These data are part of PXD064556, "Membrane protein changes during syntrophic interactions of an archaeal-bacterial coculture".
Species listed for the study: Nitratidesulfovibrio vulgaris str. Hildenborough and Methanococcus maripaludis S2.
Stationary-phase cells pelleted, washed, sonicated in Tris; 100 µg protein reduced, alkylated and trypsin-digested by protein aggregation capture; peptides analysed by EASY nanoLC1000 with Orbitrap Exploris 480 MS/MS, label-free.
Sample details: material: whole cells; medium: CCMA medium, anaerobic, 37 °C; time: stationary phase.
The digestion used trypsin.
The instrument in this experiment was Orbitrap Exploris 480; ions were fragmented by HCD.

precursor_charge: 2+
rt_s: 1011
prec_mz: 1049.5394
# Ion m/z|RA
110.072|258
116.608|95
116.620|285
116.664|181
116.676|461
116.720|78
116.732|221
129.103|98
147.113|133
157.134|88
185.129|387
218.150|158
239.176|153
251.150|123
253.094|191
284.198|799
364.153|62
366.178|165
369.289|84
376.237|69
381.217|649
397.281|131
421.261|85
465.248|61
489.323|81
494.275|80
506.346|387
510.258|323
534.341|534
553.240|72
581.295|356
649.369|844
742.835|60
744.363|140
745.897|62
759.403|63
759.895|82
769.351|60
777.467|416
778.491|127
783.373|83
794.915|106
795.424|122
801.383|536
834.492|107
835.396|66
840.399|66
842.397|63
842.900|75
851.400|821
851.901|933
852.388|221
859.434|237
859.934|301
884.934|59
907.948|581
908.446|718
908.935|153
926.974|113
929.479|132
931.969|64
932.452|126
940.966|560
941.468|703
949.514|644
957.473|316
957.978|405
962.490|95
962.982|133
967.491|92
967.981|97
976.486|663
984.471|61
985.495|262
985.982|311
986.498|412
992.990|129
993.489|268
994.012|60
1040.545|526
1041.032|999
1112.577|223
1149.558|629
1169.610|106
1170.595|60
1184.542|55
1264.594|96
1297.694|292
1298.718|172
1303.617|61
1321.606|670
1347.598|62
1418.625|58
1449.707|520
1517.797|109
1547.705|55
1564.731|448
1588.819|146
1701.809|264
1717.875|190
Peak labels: y1 (147.113), y2 (218.150), y3 (381.217), y4 (510.258), y5 (581.295), y6 (744.363), y7 (801.383), y8 (929.479), y9 (986.498), y10 (1149.558), y11 (1264.594), y12 (1321.606), y13 (1449.707), y14 (1564.731), y15 (1701.809), y15(2+) (851.400), y16(2+) (907.948), y17(2+) (957.473), y18(2+) (992.990), b2 (185.129), b3 (284.198), b4 (397.281), b5 (534.341), b6 (649.369), b7 (777.467), b8 (834.492), b9 (949.514), b10 (1112.577), b11 (1169.610), b12 (1297.694), b14 (1517.797), b14(2+) (759.403), b15 (1588.819), b15(2+) (794.915), b16 (1717.875), b16(2+) (859.434), b17(2+) (940.966), b18(2+) (976.486), y1-18 (129.103), y7-18 (783.373), y12-18 (1303.617), y14-17 (1547.705), y15-18(2+) (842.397), y15-17(2+) (842.900), y18-17(2+) (984.471), b17-18(2+) (931.969), b17-17(2+) (932.452), b18-18(2+) (967.491), b18-17(2+) (967.981), a2 (157.134), a4 (369.289), a5 (506.346), parent-18(2+) (1040.545), parent-17(2+) (1041.032), int LH (251.150), int HD (253.094), int YAE (364.153), int LHD (366.178), int VLHD (465.248), int LHDK (494.275), imm(H) (110.072), b15(2+) isotope (795.424), y15(2+) isotope (851.901), b16(2+) isotope (859.934), y16(2+) isotope (908.446), b17(2+) isotope (941.468), y17(2+) isotope (957.978), y18(2+) isotope (993.489)
ID: IAVLHDKGDYGKGYAEYAK [confident, 99%]
Mods: none; Formula: C96H144N24O29; Theoretical neutral mass: 2097.0531 Da; Precursor mass error: +5.3 ppm; Matched intensity: 84%; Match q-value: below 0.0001; From protein: High-affinity branched chain amino acid ABC transporter, periplasmic branched chain amino acid-binding protein (DVU_0547, Q72EN0); Order not fixed by the main ion series: none